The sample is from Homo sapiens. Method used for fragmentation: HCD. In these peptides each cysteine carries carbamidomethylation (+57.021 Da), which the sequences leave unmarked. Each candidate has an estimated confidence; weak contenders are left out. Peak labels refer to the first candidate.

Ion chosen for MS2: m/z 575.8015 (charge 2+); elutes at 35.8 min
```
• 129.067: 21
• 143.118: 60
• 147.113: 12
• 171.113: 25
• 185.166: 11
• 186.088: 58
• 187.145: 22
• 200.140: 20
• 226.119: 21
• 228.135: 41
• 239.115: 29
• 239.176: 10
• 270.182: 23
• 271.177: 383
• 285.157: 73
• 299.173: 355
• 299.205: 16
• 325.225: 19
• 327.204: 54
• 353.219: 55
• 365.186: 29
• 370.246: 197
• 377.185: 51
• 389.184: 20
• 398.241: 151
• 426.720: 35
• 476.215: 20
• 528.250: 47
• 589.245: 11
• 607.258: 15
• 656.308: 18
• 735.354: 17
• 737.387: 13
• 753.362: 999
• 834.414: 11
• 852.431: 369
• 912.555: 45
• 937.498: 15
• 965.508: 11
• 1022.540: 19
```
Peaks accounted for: 129.07 is b2 | 143.12 is internal GI-CO | 147.11 is y1 | 171.11 is internal GI | 186.09 is b3 | 226.12 is internal PQ | 228.14 is internal GGI | 270.18 is internal GIV | 271.18 is a4 | 299.17 is b4 | 327.20 is internal GGIV | 365.19 is y3 | 370.25 is a5 | 377.19 is y6 2+ | 389.18 is internal PQY | 398.24 is b5 | 426.72 is y7 2+ | 476.22 is internal PQYS | 528.25 is y4 | 607.26 is internal PQYSM | 656.31 is y5 | 735.35 is y6-H2O | 753.36 is y6 | 834.41 is y7-H2O | 852.43 is y7 | 965.51 is y8 | 1022.54 is y9
Candidate sequences: {"AGGIVPQYSMK": "99%"}
Modified residues: none; Chemical formula: C51H83N13O15S; Calculated mass: 1149.5852 Da; Intensity explained: 90%; Backbone bonds with an ion: 8 of 10; Protein match: Integrin alpha-9 (ITGA9, Q13797); Protein positions: 403-413